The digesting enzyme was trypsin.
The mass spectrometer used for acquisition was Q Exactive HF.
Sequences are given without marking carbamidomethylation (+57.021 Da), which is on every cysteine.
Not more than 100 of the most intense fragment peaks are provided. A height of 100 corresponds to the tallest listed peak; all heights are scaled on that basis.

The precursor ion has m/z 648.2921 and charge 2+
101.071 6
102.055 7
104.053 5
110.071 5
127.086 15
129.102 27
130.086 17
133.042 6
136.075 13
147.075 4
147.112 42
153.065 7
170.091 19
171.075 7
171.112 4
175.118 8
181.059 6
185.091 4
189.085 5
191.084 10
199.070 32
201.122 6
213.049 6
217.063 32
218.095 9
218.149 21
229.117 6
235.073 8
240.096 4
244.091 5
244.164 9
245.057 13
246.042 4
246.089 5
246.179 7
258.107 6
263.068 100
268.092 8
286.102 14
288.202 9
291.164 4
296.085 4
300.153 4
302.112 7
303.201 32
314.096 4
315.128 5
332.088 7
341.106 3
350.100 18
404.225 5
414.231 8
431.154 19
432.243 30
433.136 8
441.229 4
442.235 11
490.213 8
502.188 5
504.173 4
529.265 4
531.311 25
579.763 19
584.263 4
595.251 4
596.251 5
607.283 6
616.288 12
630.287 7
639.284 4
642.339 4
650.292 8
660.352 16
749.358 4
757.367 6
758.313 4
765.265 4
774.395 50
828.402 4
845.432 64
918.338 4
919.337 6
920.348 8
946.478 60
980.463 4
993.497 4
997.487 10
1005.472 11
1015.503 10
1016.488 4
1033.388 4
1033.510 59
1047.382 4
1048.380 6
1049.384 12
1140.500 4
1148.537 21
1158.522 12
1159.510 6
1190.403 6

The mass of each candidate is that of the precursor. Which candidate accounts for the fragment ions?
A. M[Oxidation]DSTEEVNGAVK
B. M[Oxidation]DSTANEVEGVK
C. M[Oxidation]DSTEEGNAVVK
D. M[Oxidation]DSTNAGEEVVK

Selected: B, M[Oxidation]DSTANEVEGVK. Matches (b and y ions) = 8 for A, 14 for B, 8 for C and 9 for D.

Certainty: 0.99
Ions assigned:
imm. E	102.055
imm. M	104.053
y1-H2O	129.102
y1-NH3	130.086
y1	147.112
int. ST-H2O	171.075
int. ST	189.085
b2-CH4SO	199.070
int. EV-CO	201.122
int. EV	229.117
a2	235.073
int. NE	244.091
b2-H2O	245.057
y2	246.179
b2	263.068
b3-CH4SO	286.102
y3	303.201
int. ANE	315.128
b3-H2O	332.088
b3	350.100
y4-H2O	414.231
y4	432.243
b4-H2O	433.136
b5-H2O	504.173
y5	531.311
precursor-CH4SO++	616.288
precursor-H2O++	639.284
y6-H2O	642.339
y6	660.352
y7-NH3	757.367
b7	765.265
y7	774.395
y8-NH3	828.402
y8	845.432
y9	946.478
y10-H2O	1015.503
y10-NH3	1016.488
y10	1033.510
y11	1148.537